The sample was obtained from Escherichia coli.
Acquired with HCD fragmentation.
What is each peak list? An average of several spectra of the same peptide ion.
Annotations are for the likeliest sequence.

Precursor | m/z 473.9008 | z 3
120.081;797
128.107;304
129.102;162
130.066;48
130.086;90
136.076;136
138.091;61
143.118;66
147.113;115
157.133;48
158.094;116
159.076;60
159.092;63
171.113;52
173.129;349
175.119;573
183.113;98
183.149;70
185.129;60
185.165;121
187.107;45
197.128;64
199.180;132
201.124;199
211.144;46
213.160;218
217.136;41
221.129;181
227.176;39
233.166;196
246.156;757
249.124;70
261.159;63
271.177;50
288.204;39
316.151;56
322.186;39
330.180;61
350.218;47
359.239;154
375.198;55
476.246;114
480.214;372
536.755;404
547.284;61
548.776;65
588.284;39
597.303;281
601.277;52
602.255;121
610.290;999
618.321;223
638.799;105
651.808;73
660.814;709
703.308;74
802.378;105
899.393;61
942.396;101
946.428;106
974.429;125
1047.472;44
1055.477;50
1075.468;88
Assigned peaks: {"y1": 175.119, "y2": 246.156, "y3": 375.198, "y4": 476.246, "y5": 547.284, "y6": 618.321, "y9++": 480.214, "y10++": 536.755, "y11++": 610.290, "y12++": 660.814, "b2": 201.124, "b7": 802.378, "y1-NH3": 158.094, "y9-NH3": 942.396, "y10-NH3": 1055.477, "y12-H2O++": 651.808, "b2-H2O": 183.113, "b3-H2O": 330.180, "a2": 173.129, "internal LG-CO": 143.118, "internal LG": 171.113, "internal TF-CO": 221.129, "internal FL-CO": 233.166, "internal TF": 249.124, "internal FL": 261.159, "imm F": 120.081}
Suggested sequence: VTFLGFDAATEAR plus a sodium ion in place of a proton (+21.982 Da), site not determined, probability 99%
Protein: UPF0304 protein YfbU (yfbU, P0A8W8)
Location: 90-102
Species: Escherichia coli